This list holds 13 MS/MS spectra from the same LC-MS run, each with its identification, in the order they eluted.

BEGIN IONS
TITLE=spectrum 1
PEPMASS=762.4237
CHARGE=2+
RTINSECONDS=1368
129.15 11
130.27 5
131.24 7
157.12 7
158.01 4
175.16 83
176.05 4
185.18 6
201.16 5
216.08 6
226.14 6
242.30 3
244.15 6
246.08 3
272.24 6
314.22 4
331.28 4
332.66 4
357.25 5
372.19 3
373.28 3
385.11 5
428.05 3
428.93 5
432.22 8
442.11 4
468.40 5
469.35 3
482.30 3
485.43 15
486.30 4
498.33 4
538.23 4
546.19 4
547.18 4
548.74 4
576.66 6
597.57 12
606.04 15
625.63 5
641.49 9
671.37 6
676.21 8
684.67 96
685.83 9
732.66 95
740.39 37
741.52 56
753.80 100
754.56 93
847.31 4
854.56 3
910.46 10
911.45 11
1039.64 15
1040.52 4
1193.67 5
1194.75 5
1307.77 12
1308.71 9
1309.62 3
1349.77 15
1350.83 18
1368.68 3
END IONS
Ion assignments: y1 175.16, y2 331.28, y4 485.43, y5 641.49, y10 2+ 606.04, b2 185.18, b3 314.22, b5 498.33, b9 1039.64, b11 1193.67, b12 1349.77, y4-NH3 468.40, a4 357.25, precursor-H2O 2+ 753.80, y4 isotope 486.30, b9 isotope 1040.52
Top candidate: LAEALQQERPGRR
Confidence: 99%
Theoretical neutral mass: 1522.8328 Da; Cleavages seen: 7 of 12; Neutral mass: 1522.833 Da

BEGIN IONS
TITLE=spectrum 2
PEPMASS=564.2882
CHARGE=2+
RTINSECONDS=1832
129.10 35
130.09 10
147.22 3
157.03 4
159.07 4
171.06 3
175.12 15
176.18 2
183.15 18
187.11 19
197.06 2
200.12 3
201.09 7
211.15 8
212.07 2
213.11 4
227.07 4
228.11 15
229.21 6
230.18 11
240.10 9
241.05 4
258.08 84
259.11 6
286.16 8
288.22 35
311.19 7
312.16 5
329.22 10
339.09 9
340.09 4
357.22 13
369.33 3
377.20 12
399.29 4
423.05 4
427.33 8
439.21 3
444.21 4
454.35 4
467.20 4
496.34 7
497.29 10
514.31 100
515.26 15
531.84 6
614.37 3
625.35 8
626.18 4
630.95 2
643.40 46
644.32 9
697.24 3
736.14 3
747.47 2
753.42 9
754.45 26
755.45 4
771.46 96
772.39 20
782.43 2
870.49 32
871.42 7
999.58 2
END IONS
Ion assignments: y1 147.22, y7 771.46, y8 870.49, b2 258.08, b3 357.22, b4 444.21, y7-H2O 753.42, y7-NH3 754.45, y7-H2O 2+ 377.20, b2-H2O 240.10, b3-H2O 339.09, b4-NH3 427.33, a1 129.10, a2 230.18, a3 329.22, y7-NH3 isotope 755.45, y7 isotope 772.39, y8 isotope 871.42
Top candidate: RTVSTYSGEK
Confidence: 90%
Theoretical neutral mass: 1126.5619 Da; Cleavages seen: 4 of 9; Neutral mass: 1126.562 Da

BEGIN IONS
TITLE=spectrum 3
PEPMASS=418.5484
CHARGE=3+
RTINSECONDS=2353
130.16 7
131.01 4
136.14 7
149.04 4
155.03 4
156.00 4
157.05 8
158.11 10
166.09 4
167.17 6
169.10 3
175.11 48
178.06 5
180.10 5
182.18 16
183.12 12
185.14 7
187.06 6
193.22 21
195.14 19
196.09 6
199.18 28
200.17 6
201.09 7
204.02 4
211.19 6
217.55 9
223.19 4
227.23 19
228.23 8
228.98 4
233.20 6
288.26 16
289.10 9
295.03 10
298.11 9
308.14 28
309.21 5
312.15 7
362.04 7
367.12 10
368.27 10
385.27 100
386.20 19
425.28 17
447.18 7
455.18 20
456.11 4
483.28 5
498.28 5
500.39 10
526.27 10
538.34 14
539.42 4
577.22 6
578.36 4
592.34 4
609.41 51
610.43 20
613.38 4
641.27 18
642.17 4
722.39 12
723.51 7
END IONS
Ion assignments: y1 175.11, y2 288.26, y3 385.27, y3 2+ 193.22, y4 500.39, y5 613.38, b2 195.14, b3 308.14, b4 455.18, b5 526.27, b6 641.27, y1-NH3 158.11, y4-NH3 483.28, a2 167.17, y3 isotope 386.20, b4 isotope 456.11, b6 isotope 642.17
Top candidate: GHLM(ox)ADIDPLR
Confidence: 99%
Theoretical neutral mass: 1252.6234 Da; Cleavages seen: 9 of 10; Neutral mass: 1252.623 Da

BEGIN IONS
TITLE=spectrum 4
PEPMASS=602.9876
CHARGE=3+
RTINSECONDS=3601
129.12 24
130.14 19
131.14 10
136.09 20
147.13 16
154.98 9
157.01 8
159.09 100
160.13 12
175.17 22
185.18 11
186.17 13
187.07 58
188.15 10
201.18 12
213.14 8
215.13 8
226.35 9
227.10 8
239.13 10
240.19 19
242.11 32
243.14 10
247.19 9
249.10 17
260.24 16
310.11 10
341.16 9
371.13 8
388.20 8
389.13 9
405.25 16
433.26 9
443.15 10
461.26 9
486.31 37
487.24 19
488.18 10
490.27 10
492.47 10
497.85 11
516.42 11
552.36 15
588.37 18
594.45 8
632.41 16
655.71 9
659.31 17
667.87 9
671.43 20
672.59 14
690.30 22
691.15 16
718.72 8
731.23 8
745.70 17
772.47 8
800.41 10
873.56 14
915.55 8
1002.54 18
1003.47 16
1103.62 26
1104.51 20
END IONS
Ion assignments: y1 147.13, y2 260.24, y3 389.13, y4 486.31, y6 671.43, y7 800.41, y8 915.55, y9 1002.54, y10 1103.62, y10 2+ 552.36, y12 2+ 690.30, b2 187.07, y1-H2O 129.12, y2-H2O 242.11, b11-H2O 2+ 588.37, a2 159.09, immonium Y 136.09, y10 isotope 1104.51
Top candidate: SVIQYLTSDEGKPELK
Confidence: 99%
Theoretical neutral mass: 1805.9411 Da; Cleavages seen: 11 of 15; Neutral mass: 1805.941 Da

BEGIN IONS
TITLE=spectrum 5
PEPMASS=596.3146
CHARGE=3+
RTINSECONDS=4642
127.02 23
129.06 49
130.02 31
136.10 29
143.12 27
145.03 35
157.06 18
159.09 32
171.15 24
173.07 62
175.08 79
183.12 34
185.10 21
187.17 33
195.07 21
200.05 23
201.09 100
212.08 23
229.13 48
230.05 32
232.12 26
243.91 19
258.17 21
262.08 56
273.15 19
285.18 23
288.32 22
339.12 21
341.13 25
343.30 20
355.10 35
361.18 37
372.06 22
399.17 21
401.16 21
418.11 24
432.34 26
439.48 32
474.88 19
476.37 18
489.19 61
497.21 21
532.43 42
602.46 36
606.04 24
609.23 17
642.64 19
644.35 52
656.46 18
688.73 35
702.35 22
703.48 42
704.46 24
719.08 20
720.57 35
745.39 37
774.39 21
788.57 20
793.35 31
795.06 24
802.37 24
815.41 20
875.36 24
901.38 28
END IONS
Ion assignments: y1 175.08, y3 418.11, y4 489.19, y5 602.46, y6 703.48, y7 774.39, y8 875.36, b2 173.07, y1-H2O 157.06, y3-NH3 401.16, b3-H2O 212.08, a2 145.03, a4 or y2-NH3 273.15, y6 isotope 704.46
Top candidate: ATGAAAEVLGATATLAQDR
Confidence: 99%
Theoretical neutral mass: 1785.9221 Da; Cleavages seen: 8 of 18; Neutral mass: 1785.922 Da

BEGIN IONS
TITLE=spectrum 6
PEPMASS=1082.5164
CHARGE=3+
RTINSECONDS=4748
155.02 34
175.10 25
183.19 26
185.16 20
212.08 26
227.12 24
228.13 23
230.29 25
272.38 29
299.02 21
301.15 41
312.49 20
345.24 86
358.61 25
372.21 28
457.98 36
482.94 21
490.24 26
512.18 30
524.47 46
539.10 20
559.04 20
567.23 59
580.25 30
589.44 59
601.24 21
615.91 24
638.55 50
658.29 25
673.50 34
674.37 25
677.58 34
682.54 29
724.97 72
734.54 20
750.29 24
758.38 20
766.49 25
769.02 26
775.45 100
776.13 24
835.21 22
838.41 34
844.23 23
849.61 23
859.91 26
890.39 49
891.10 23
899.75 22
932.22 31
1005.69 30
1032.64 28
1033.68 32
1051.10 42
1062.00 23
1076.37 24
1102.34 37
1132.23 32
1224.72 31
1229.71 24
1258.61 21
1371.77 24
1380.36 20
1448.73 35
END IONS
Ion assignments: y1 175.10, y3 345.24, y14 1448.73, y14 2+ 724.97, b3 230.29, b4 301.15, b9 838.41, b11 1076.37, b11 2+ 539.10, b12 2+ 589.44, b14 2+ 682.54, b16 2+ 775.45, b18 2+ 899.75, b3-H2O 212.08, b13-H2O 1258.61, b18-H2O 2+ 890.39, a5 372.21
Top candidate: ASAAVEHGDTHTVSADFTPGSDTFAVTLDGLR
Confidence: 90%
Theoretical neutral mass: 3244.5273 Da; Cleavages seen: 10 of 31; Neutral mass: 3244.527 Da

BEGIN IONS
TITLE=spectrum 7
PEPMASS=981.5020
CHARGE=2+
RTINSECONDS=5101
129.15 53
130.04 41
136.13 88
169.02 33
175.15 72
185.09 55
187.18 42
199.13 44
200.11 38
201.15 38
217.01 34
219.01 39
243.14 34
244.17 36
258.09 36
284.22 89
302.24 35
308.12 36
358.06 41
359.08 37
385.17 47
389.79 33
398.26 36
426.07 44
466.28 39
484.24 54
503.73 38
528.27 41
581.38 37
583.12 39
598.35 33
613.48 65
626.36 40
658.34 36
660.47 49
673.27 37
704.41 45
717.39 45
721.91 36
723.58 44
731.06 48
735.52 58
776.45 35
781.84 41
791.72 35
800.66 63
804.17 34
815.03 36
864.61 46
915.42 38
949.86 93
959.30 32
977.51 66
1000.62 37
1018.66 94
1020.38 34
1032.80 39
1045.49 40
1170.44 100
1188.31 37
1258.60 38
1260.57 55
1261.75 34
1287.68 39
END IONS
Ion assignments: y2 187.18, y3 284.22, y4 385.17, y9 864.61, y11 1018.66, y13 1260.57, b2 219.01, b2-H2O 201.15, y13 isotope 1261.75
Top candidate: FAPDGTLLEGPATHGLTPAP
Confidence: 90%
Theoretical neutral mass: 1960.9894 Da; Cleavages seen: 7 of 19; Neutral mass: 1960.989 Da

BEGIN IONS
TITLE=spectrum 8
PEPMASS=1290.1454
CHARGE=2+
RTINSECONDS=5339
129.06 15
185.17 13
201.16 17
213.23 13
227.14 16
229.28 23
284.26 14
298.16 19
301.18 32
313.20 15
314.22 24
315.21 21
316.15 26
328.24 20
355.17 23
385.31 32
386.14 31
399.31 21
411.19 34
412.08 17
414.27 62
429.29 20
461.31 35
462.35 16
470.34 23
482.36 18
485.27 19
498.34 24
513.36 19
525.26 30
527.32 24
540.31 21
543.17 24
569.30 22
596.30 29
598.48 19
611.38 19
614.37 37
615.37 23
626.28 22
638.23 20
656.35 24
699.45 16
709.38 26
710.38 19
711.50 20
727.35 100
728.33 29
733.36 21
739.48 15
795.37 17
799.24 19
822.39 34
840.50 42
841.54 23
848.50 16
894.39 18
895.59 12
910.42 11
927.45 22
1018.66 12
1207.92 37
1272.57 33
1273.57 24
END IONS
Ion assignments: y7 733.36, y8 848.50, y12 1272.57, b5 414.27, b6 527.32, b7 656.35, b8 727.35, b9 840.50, b8-H2O 709.38, b9-H2O 822.39, a8 699.45, b8 isotope 728.33, b9 isotope 841.54, y12 isotope 1273.57
Top candidate: ITGAALEALLPEQPQQADSGDKPTE
Confidence: 90%
Theoretical neutral mass: 2578.2762 Da; Cleavages seen: 8 of 24; Neutral mass: 2578.276 Da

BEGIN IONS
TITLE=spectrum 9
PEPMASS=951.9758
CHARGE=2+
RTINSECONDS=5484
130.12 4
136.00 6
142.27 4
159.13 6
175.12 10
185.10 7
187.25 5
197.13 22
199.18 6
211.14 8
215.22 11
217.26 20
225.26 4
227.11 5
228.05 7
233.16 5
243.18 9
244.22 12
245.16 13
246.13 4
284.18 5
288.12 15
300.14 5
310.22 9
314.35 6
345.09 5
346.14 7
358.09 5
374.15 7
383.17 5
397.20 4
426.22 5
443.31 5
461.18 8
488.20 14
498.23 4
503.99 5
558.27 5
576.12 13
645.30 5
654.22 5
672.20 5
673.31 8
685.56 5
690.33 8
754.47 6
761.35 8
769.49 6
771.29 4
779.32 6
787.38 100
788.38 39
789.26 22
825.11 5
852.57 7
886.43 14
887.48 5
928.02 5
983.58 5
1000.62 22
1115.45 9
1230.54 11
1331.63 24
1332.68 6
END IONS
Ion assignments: y1 175.12, y2 288.12, y4 488.20, y6 690.33, y7 787.38, y8 886.43, y9 1000.62, y10 1115.45, y10 2+ 558.27, y11 1230.54, y12 1331.63, b2 215.22, b2-H2O 197.13, b3-H2O 310.22, a2 187.25, a3 300.14, a4 397.20, a6 645.30, y8 isotope 887.48, y12 isotope 1332.68
Top candidate: LTLPFTDDNVPSDAELR
Confidence: 99%
Theoretical neutral mass: 1901.9371 Da; Cleavages seen: 11 of 16; Neutral mass: 1901.937 Da

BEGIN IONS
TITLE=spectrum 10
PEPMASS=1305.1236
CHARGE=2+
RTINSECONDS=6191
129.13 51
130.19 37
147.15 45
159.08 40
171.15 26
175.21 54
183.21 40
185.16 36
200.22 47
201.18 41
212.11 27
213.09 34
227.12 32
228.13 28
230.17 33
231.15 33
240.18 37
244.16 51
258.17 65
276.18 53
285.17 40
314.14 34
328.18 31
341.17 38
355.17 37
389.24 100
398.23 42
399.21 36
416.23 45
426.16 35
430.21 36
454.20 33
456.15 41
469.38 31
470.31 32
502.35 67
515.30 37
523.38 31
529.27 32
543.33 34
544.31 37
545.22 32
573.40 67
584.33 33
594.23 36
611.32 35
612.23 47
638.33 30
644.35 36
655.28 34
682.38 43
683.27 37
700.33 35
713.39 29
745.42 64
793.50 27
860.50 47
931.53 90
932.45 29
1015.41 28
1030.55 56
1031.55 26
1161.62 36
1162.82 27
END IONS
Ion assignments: y1 147.15, y2 276.18, y3 389.24, y4 502.35, y5 573.40, y6 644.35, y7 745.42, y8 860.50, y9 931.53, y10 1030.55, y11 1161.62, b4 285.17, b6 515.30, b8 700.33, b7-H2O 611.32, b8-H2O 682.38, b11-H2O 1015.41, a2 129.13, y9 isotope 932.45, y10 isotope 1031.55, y11 isotope 1162.82
Top candidate: GVGATENAEGFGTEQMVADTAALIEK
Confidence: 99%
Theoretical neutral mass: 2608.2327 Da; Cleavages seen: 14 of 25; Neutral mass: 2608.233 Da

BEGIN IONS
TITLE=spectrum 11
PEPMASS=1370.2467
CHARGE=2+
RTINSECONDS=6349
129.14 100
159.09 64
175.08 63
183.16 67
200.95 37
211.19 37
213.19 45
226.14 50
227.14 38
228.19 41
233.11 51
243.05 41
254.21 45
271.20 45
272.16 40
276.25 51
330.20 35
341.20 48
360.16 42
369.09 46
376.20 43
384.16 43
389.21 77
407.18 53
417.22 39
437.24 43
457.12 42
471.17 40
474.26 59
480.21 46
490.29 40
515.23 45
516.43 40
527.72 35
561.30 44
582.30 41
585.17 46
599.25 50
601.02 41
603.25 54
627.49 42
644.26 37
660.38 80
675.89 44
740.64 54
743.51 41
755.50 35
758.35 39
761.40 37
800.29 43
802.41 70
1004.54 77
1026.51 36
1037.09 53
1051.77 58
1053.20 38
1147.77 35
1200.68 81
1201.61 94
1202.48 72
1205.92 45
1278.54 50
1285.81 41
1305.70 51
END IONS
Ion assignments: y1 175.08, y3 389.21, y4 490.29, y5 603.25, y6 660.38, y8 802.41, y10 1004.54, y12 1200.68, a3 254.21
Top candidate: LAPLGPVYQAGTLSGNPVAMAAGLTTLR
Confidence: 90%
Theoretical neutral mass: 2738.4789 Da; Cleavages seen: 8 of 27; Neutral mass: 2738.479 Da

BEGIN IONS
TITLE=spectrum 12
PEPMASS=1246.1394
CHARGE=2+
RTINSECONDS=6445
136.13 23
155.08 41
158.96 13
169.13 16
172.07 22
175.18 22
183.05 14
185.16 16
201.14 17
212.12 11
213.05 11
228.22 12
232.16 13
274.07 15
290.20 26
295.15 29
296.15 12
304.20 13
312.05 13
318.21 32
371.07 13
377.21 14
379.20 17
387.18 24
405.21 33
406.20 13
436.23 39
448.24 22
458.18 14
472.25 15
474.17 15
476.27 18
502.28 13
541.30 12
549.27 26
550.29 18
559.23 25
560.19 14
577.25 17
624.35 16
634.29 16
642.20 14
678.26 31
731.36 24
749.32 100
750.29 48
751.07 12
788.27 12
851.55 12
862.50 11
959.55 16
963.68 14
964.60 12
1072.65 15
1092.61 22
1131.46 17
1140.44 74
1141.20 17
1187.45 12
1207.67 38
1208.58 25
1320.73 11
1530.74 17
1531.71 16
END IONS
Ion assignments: y1 175.18, y2 232.16, y3 379.20, y4 436.23, y5 549.27, y6 678.26, y8 862.50, y9 963.68, y10 1092.61, y11 1207.67, y12 1320.73, y14 1530.74, y22 2+ 1140.44, a2 185.16, a5 502.28, immonium Y 136.13, y11 isotope 1208.58, y14 isotope 1531.71
Top candidate: LVPGYSATGDPLIDETALELGFGR
Confidence: 98%
Theoretical neutral mass: 2490.2642 Da; Cleavages seen: 13 of 23; Neutral mass: 2490.264 Da

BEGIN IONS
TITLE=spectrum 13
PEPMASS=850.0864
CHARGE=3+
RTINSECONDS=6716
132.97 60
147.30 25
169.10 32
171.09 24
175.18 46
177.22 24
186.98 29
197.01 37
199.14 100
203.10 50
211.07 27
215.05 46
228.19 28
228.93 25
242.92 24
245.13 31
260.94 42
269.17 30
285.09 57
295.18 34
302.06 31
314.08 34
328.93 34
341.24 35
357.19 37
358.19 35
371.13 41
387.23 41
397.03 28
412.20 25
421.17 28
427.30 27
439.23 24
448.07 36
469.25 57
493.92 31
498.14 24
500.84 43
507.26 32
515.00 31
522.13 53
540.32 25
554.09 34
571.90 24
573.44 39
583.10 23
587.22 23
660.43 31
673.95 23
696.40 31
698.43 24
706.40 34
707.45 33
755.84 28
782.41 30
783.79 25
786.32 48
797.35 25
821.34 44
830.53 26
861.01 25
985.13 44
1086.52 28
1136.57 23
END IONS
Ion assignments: y1 175.18, y3 421.17, y3 2+ 211.07, y4 522.13, y6 706.40, y7 821.34, y12 2+ 660.43, y20-H2O 2+ 1086.52, b2-H2O 171.09, b14-H2O 2+ 698.43, b15-H2O 2+ 755.84
Top candidate: STVADDLTLALELADQADALTMDR
Confidence: 90%
Theoretical neutral mass: 2547.2374 Da; Cleavages seen: 6 of 23; Neutral mass: 2547.237 Da

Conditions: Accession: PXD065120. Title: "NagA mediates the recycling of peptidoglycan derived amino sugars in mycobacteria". The biological material was derived from Mycolicibacterium smegmatis. Sample details: material: whole cells; medium: Middlebrook 7H9; time: mid-exponential phase (OD600 0.8); genotype: nagA deletion mutant. The sample was digested using trypsin. The instrument in this experiment was Orbitrap Fusion. Low-resolution MS/MS; allow 0.5 m/z on fragment masses.